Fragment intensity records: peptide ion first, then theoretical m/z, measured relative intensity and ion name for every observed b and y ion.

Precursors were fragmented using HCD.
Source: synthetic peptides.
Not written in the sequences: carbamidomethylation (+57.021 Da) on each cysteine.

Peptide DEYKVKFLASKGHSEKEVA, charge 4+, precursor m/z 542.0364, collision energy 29
189.123/22 [y2]
245.077/58 [b2]
382.203/9 [b6^2]
408.140/8 [b3]
419.226/11 [y12^3]
428.712/6 [y8^2]
455.737/23 [b7^2]
468.249/32 [y13^3]
492.759/12 [y9^2]
501.937/11 [b13^3]
510.947/11 [y14^3]
512.279/20 [b8^2]
536.275/73 [y10^2]
543.970/13 [y15^3]
571.794/92 [y11^2]
575.304/19 [y5]
586.668/26 [y16^3]
616.660/11 [b16^3]
628.336/54 [y12^2]
635.304/20 [b5]
641.023/100 [y17^3]
659.674/32 [b17^3]
662.336/19 [y6]
692.697/11 [b18^3]
701.870/31 [y13^2]
763.398/23 [b6]
765.917/9 [y14^2]

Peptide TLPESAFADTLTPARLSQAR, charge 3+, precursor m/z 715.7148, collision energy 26
175.119/1 [y1]
215.139/24 [b2]
449.764/2 [y8^2]
500.288/2 [y9^2]
607.354/12 [y11^2]
664.868/9 [y12^2]
700.386/16 [y13^2]
773.920/30 [y14^2]
809.439/14 [y15^2]
852.955/67 [y16^2]
917.476/26 [y17^2]
966.003/100 [y18^2]

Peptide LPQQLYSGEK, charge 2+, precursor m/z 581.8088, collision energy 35
147.113/20 [y1]
211.144/10 [b2]
333.177/7 [y3]
339.203/4 [b3]
420.209/17 [y4]
467.261/10 [b4]
476.740/4 [y8^2]
525.267/100 [y9^2]
583.272/19 [y5]
696.356/14 [y6]
824.415/25 [y7]
952.473/17 [y8]
1049.526/8 [y9]

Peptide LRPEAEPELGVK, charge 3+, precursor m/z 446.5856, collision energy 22
147.113/2 [y1]
208.647/1 [y4^2]
246.181/1 [y2]
248.648/2 [b4^2]
270.192/9 [b2]
284.166/13 [b5^2]
303.203/6 [y3]
321.695/75 [y6^2]
348.687/35 [b6^2]
367.245/1 [b3]
386.216/1 [y7^2]
397.214/2 [b7^2]
416.287/8 [y4]
461.735/1 [b8^2]
496.288/18 [b4]
518.277/1 [b9^2]
534.782/3 [y10^2]
545.329/6 [y5]
546.788/1 [b10^2]
567.325/51 [b5]
612.833/1 [y11^2]
642.382/100 [y6]
696.367/40 [b6]
771.425/2 [y7]
842.462/1 [y8]
922.463/1 [b8]
1092.568/1 [b10]

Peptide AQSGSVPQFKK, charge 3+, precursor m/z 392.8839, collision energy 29
147.113/8 [y1]
200.103/20 [b2]
275.208/8 [y2]
287.135/2 [b3]
324.197/26 [y5^2]
373.732/3 [y6^2]
417.248/1 [y7^2]
422.276/16 [y3]
431.188/3 [b5]
445.758/5 [y8^2]
489.274/5 [y9^2]
550.335/7 [y4]
647.388/100 [y5]
746.456/6 [y6]
833.488/5 [y7]
890.509/3 [y8]

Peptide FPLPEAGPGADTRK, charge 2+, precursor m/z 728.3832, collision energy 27
147.113/11 [y1]
245.128/56 [b2]
358.213/31 [b3]
404.262/51 [y3]
436.733/3 [y9^2]
501.254/4 [y10^2]
519.289/4 [y4]
549.781/85 [y11^2]
584.308/6 [b5]
606.323/20 [y12^2]
654.849/20 [y13^2]
655.345/19 [b6]
712.366/6 [b7]
744.400/13 [y7]
801.421/24 [y8]
872.458/14 [y9]
1001.501/7 [y10]
1052.505/17 [b11]
1098.554/100 [y11]
1211.638/19 [y12]

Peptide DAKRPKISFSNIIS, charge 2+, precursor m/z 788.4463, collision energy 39
106.050/8 [y1]
187.071/10 [b2]
219.134/11 [y2]
315.166/12 [b3]
405.253/6 [b7^2]
448.769/9 [b8^2]
471.267/44 [b4]
504.790/4 [y9^2]
522.303/21 [b9^2]
565.819/38 [b10^2]
622.841/100 [b11^2]
679.383/22 [b12^2]
696.415/23 [b6]
809.499/27 [b7]
880.477/6 [y8]
896.531/11 [b8]
1043.600/11 [b9]
1130.632/10 [b10]
1244.675/20 [b11]
1357.759/4 [b12]

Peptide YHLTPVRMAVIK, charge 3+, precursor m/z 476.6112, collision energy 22
147.113/10 [y1]
260.197/3 [y2]
301.130/38 [b2]
414.214/7 [b3]
457.286/8 [y8^2]
499.766/1 [b8^2]
507.810/17 [y9^2]
515.261/1 [b4]
535.284/5 [b9^2]
561.343/1 [y5]
564.352/100 [y10^2]
584.818/20 [b10^2]
632.882/9 [y11^2]
641.360/17 [b11^2]
913.565/1 [y8]
1168.630/2 [b10]